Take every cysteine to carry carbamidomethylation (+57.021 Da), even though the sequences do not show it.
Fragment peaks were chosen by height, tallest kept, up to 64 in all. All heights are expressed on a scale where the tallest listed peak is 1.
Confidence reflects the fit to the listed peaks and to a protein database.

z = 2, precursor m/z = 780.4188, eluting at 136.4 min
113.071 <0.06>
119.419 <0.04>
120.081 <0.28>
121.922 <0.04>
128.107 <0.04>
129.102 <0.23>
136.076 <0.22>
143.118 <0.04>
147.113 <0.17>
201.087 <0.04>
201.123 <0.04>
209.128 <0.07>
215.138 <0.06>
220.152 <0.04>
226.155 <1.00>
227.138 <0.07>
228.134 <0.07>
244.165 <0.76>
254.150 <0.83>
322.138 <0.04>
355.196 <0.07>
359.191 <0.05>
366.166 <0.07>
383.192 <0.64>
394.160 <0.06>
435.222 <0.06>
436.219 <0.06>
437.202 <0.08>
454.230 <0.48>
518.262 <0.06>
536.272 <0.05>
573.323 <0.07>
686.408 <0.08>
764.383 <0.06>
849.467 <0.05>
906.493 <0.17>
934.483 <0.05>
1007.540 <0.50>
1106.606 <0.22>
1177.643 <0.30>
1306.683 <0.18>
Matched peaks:
mz,ion
147.113,y1
244.165,y2
359.191,y3
573.323,y5
686.408,y6
849.467,y7
906.493,y8
1007.540,y9
1106.606,y10
1177.643,y11
1306.683,y12
254.150,b2
383.192,b3
454.230,b4
129.102,y1-H2O
227.138,y2-NH3
366.166,b3-NH3
436.219,b4-H2O
437.202,b4-NH3
536.272,b5-NH3
113.071,a1
226.155,a2
355.196,a3
201.087,EA internal
201.123,VT internal
215.138,LT internal
322.138,TGY internal
435.222,TGYL internal
136.076,imm Y
Candidate: [Delta:H(2)C(2)]-NLEAVTGYLTIDPK
Estimated probability: 70%
Neutral mass: 1558.823 Da

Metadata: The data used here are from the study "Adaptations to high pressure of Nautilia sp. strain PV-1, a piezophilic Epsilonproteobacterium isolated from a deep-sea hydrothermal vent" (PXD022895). The sample derives from Nautilia sp. PV-1. Recorded for this sample: strain: PV-1; material: cells; genome: NZ_CP026530. Protease for the digest: trypsin. Acquisition was done on Q Exactive HF.